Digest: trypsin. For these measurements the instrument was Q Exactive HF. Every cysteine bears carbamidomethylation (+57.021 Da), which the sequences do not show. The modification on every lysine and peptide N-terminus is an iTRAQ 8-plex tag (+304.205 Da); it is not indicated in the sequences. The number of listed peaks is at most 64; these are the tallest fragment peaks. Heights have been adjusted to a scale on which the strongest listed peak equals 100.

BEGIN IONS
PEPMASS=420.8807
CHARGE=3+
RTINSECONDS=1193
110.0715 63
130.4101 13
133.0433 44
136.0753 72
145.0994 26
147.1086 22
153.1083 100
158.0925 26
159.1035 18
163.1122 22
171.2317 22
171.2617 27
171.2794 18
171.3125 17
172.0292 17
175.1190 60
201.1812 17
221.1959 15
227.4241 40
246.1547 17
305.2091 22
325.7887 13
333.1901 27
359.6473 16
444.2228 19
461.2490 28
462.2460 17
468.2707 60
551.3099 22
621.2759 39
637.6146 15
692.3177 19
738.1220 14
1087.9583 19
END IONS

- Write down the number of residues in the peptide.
  8 residues.

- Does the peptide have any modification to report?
  No, there is none to report.

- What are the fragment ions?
  175.1190  y1
246.1547  y2
333.1901  y3
461.2490  y4
621.2759  y5
692.3177  y6
468.2707  b1
158.0925  y1-17
444.2228  y4-17
551.3099  b2-18
133.0433  imm(C(cam))
136.0753  imm(Y)

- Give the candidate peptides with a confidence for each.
  - YTACQSAR	0.99

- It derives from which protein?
  Prothrombin (F2, A0A452FX21), residues 88 to 95.